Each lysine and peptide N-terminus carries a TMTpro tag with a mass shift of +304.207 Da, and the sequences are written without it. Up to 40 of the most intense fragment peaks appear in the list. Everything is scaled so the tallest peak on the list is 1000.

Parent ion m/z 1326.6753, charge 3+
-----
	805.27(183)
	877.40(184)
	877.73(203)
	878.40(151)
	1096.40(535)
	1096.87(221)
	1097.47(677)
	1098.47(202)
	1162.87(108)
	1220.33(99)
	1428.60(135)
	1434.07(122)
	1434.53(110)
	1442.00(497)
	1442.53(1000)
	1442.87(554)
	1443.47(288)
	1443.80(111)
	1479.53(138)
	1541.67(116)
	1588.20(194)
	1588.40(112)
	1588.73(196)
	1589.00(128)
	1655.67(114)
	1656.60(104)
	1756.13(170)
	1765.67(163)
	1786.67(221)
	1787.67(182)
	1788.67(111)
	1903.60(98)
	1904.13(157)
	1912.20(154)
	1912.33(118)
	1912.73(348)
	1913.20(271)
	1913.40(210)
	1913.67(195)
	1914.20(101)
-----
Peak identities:
- 805.27: b4
- 877.40: y12^2
- 1096.40: y7 or y16^2
- 1428.60: b9
- 1442.00: b21^2
- 1541.67: b10
- 1655.67: b11
- 1656.60: b11 13C
- 1786.67: b12
- 1787.67: b12 13C
Putative peptide: EQQN[Deamidated]AFYEILNMPNLNEEQRN[Deamidated]GFIQSLK
Probability correct: 35%
Next best: EQQ[Deamidated]NAFYEILNMPNLNEEQRN[Deamidated]GFIQSLK (confidence 15%); EQ[Deamidated]QNAFYEILNMPNLNEEQRN[Deamidated]GFIQSLK (confidence 10%); other (confidence 40%)
The site of the modification is ambiguous.

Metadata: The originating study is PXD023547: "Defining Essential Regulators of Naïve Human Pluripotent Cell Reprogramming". The sample analysed here came from Homo sapiens. The study identifies regulators of human primed-to-naïve pluripotent stem cell reprogramming using a genome-wide CRISPR screen. The mass spectrometry part uses qPLEX-RIME to compare chromatin-bound interactors of the PRC1.3 subunit PCGF3 in primed cells, primed cells after 48 hours in 5i/L/A reprogramming medium, naïve cells and primed cells lacking PCGF3/5, multiplexed with TMT 16-plex. The sample: material: pluripotent stem cell chromatin; extract: anti-PCGF3+5 chromatin immunoprecipitation (RIME). The peptides result from digestion with trypsin. Fragmentation by CID; spectra measured on Orbitrap Fusion Lumos. Expect fragment mass errors of up to 0.5 m/z.